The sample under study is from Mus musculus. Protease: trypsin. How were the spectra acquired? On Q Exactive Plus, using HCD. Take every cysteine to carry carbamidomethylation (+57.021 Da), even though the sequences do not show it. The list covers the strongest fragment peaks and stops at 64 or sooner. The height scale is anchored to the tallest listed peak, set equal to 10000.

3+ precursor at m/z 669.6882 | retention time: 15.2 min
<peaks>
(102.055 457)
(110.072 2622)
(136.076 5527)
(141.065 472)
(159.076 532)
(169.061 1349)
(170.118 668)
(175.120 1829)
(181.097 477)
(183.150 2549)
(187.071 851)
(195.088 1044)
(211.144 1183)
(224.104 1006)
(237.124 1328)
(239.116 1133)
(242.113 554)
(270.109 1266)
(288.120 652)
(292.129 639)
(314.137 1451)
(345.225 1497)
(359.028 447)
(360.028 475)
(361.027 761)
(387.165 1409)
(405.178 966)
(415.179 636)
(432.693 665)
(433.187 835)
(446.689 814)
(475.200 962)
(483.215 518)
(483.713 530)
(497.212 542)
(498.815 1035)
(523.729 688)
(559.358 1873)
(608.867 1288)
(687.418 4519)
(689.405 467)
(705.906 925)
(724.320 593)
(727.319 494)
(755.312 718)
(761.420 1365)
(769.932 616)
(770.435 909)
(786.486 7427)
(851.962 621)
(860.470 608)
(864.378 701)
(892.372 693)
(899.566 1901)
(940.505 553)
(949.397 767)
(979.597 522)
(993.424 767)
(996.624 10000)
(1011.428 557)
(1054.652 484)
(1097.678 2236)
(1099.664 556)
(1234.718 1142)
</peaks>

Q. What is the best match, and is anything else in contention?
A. EGTYQGHHTPIVQK(hib)GLR
Certainty: strong

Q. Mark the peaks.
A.
y1 175.120
y3 345.225
y4 559.358
y5 687.418
y6 786.486
y7 899.566
y8 996.624
y8²⁺ 498.815
y9 1097.678
y14²⁺ 860.470
b2 187.071
b3 288.120
b7²⁺ 387.165
b9 1011.428
y8-NH3 979.597
y10-H2O²⁺ 608.867
y12-H2O²⁺ 705.906
y13-H2O²⁺ 769.932
y14-NH3²⁺ 851.962
b2-H2O 169.061
b3-H2O 270.109
b7-H2O 755.312
b8-H2O 892.372
b8-H2O²⁺ 446.689
b9-H2O 993.424
b9-H2O²⁺ 497.212
a1 102.055
a2 159.076
int. PI-CO 183.150
int. GH 195.088
int. PI 211.144
int. HT 239.116
int. YQ 292.129
imm. H 110.072
imm. Y 136.076
y13-H2O²⁺+i 770.435

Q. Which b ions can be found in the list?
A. b2, b3, b7 and b9.

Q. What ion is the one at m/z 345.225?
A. The peak at m/z 345.225 is assigned to y3, which represents the last 3 residues (GLR), charge 1+.

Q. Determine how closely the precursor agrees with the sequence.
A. The theoretical value, m/z 669.6851, yields a relative error of +4.7 ppm.

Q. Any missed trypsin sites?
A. Zero missed sites.